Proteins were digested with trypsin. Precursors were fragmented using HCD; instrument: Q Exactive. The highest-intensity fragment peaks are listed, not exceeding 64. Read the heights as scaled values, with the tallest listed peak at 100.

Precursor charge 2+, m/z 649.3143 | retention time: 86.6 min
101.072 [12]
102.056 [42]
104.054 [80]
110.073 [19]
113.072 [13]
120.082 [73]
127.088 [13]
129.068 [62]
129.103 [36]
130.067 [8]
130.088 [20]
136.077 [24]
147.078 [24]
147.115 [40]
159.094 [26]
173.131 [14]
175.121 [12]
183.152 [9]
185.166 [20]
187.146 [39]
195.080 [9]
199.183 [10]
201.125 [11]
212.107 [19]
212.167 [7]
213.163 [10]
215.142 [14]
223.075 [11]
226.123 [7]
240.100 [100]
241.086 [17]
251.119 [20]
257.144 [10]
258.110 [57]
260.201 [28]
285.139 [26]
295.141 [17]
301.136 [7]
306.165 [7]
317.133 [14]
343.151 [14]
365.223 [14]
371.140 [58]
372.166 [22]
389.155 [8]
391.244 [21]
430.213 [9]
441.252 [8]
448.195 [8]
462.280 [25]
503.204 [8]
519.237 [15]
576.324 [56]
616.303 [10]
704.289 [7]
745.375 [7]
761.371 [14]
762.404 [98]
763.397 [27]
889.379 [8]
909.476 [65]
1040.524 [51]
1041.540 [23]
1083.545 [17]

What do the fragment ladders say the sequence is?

The precursor sits at m/z 649.3143 with charge 2+, so the neutral mass is 1296.614 Da.

y ions in order from the C-terminus, measured from water plus a proton (19.018):
y1 147.115: +128.097 = K
y2 260.201: +113.086 = L/I
y3 391.244: +131.043 = M
y4 462.280: +71.036 = A
y5 576.324: +114.044 = N
y6 762.404: +186.080 = W
y7 909.476: +147.072 = F
y8 1040.524: +131.048 = M
End of the y ladder to MH+: 257.10 = a gap that could be A + W, or C(+57.02) + P, or E + Q

b series (read from the N-terminus; start 1.007, a proton):
b2 258.110: +257.103 = a gap that could be A + W, or C(+57.02) + P, or E + Q
b3 389.155: +131.045 = M

Reading, N- to C-terminus: <gap 257.103>MFWNAMLK (unresolved stretches are given as masses). L is written for L/I.

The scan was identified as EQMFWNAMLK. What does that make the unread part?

The gap of 257.103 is EQ, calculated 257.101.
Peptide mass: 1296.600 Da (calculated).

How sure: confident
Assigned peaks: 101.07 Imm-Q | 102.06 a1 | 104.05 Imm-M | 120.08 Imm-F | 129.10 y1-H2O | 130.09 y1-NH3 | 147.12 y1 | 159.09 Imm-W | 240.10 b2-H2O | 241.09 b2-NH3 | 258.11 b2 | 260.20 y2 | 301.14 internal WN | 317.13 internal NAM | 371.14 b3-H2O | 389.16 b3 | 391.24 y3 | 462.28 y4 | 576.32 y5 | 704.29 b5-H2O | 745.38 y6-NH3 | 762.40 y6 | 889.38 b7-H2O | 909.48 y7 | 1040.52 y8